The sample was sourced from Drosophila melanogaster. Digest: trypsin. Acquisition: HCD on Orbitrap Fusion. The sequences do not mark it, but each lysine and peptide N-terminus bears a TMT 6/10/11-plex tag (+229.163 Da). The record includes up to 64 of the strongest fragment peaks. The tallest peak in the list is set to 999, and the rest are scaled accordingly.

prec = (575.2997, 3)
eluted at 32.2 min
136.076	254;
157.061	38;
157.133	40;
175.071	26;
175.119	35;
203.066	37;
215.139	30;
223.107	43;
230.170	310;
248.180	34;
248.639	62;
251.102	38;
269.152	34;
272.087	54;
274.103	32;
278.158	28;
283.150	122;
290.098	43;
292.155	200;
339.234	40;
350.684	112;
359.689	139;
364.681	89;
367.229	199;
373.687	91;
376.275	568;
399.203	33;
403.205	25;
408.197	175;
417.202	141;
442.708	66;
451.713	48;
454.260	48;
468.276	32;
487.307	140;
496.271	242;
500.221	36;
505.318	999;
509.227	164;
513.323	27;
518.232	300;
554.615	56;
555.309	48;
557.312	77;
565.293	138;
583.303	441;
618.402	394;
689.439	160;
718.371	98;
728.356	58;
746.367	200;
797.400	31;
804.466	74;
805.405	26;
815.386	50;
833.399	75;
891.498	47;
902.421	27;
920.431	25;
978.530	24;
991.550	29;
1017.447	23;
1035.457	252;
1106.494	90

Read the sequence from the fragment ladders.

At charge 3+, a precursor m/z of 575.2997 gives a neutral mass of 1722.877 Da.

y ladder from the C-terminus, baseline water + proton = 19.018:
y1 376.275: +357.257 = K(+229.16)
y2 505.318: +129.043 = E
y3 618.402: +113.084 = L/I
y4 689.439: +71.037 = A
y5 804.466: +115.027 = D
y6 891.498: +87.032 = S
y7 978.530: +87.032 = S
Final y -> MH+: 745.35 = a stretch that the mass alone does not identify

b-ion ladder, read starting at the N-terminus, from a single proton (1.007):
b1 367.229: +366.222 = H with the terminal +229.16
b2 496.271: +129.042 = E
b3 583.303: +87.032 = S
b4 746.367: +163.064 = Y
b5 833.399: +87.032 = S
b6 920.431: +87.032 = S
b7 1035.457: +115.026 = D
b8 1106.494: +71.037 = A
Whole peptide (MH+, less water) minus the last b ion: 599.38 = a stretch that the mass alone does not identify

HESYSSDALEK matches; calculated mass 1722.883 Da. The steps do not tell L from I, so the letters chosen there are not shown by the ladders.

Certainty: 0.99
What each peak is: y1 +K at 376.28; y2 +E at 505.32; y3 +L at 618.40; y4 +A at 689.44; y5 +D at 804.47; y6 +S at 891.50; y7 +S at 978.53; b1 +H at 367.23; b2 +E at 496.27; b2++ at 248.64; b3 +S at 583.30; b3++ at 292.16; b4 +Y at 746.37; b4++ at 373.69; b5 +S at 833.40; b5++ at 417.20; b6 +S at 920.43; b7 +D at 1035.46; b7++ at 518.23; b8 +A at 1106.49; y2-H2O at 487.31; b3-H2O at 565.29; b3-H2O++ at 283.15; b4-H2O at 728.36; b4-H2O++ at 364.68; b5-H2O at 815.39; b5-H2O++ at 408.20; b6-H2O at 902.42; b6-H2O++ at 451.71; b7-H2O at 1017.45; b7-H2O++ at 509.23; a1 at 339.23; a2 at 468.28; a3 at 555.31; a4 at 718.37; a5 at 805.41; int(SS-H2O) at 157.06; int(SS) at 175.07; int(SD) at 203.07; int(SY-CO) at 223.11; int(SY) at 251.10; int(SSD-H2O) at 272.09; int(SDA) at 274.10; int(SSD) at 290.10; Y immonium at 136.08; tag ion at 230.17